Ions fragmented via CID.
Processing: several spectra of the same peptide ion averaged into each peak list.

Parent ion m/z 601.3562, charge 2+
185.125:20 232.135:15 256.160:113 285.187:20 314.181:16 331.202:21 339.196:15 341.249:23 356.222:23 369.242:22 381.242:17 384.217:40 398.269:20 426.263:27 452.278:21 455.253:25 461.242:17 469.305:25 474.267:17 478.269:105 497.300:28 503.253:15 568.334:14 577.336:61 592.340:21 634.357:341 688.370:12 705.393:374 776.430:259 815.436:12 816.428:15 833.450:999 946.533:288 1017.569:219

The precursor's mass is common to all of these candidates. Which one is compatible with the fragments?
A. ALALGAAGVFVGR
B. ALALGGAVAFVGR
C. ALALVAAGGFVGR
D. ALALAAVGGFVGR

A fits best. Matched b and y ions per candidate: 16 for A, 11 for B, 10 for C and 10 for D.

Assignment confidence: firm
Labelled peaks:
| m/z | ion |
|---|---|
| 185.125 | b2 |
| 232.135 | y2 |
| 256.160 | b3 |
| 314.181 | y3-NH3 |
| 331.202 | y3 |
| 341.249 | a4 |
| 369.242 | b4 |
| 398.269 | a5 |
| 426.263 | b5 |
| 461.242 | y4-NH3 |
| 469.305 | a6 |
| 478.269 | y4 |
| 497.300 | b6 |
| 568.334 | b7 |
| 577.336 | y5 |
| 592.340 | parent-H2O^2 |
| 634.357 | y6 |
| 688.370 | y7-NH3 |
| 705.393 | y7 |
| 776.430 | y8 |
| 816.428 | y9-NH3 |
| 833.450 | y9 |
| 946.533 | y10 |
| 1017.569 | y11 |